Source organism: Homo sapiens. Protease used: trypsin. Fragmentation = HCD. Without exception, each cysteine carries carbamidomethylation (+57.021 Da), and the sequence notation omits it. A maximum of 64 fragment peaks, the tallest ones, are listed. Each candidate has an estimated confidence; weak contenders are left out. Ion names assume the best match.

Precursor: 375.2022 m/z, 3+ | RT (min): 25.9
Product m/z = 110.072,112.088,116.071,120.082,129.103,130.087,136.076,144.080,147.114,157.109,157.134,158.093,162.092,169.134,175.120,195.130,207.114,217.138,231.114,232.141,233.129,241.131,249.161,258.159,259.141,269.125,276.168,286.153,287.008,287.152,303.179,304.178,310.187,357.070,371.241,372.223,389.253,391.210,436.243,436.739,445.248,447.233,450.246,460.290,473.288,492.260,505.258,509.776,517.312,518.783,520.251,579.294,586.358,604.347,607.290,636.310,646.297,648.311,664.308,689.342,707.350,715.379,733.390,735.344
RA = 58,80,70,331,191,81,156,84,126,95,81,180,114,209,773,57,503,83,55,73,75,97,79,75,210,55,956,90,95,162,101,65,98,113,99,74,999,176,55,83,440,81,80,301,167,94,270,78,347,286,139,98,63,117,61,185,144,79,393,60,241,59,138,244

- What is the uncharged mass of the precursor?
  Neutral mass: 1122.585 Da; formula: (m/z − 1.00728) × 3.

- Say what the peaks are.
  175.120: y1 +R
276.168: y2 +T
389.253: y3 +L
195.130: y3²⁺
460.290: y4 +A
517.312: y5 +G
604.347: y6 +S
733.390: y7 +E
445.248: y8²⁺ +R
518.783: y9²⁺ +F
391.210: b3 +SFR
520.251: b4 +E
607.290: b5 +S
664.308: b6 +G
735.344: b7 +A
157.109: y1-H2O
158.093: y1-NH3
258.159: y2-H2O
259.141: y2-NH3
371.241: y3-H2O
372.223: y3-NH3
715.379: y7-H2O
436.243: y8-H2O²⁺
436.739: y8-NH3²⁺
509.776: y9-H2O²⁺
646.297: b6-H2O
207.114: a2
492.260: a4
579.294: a5
636.310: a6
707.350: a7
286.153: internal RE
304.178: internal FR
112.088: R-NH3 immonium
120.082: F immonium

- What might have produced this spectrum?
  SFRESGALTR
Confidence: very strong

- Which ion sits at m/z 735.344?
  m/z: 735.344 | Ion: b7 | Description: the first 7 residues (SFRESGA), charge 1+

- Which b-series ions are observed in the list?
  b3, b4, b5, b6 and b7.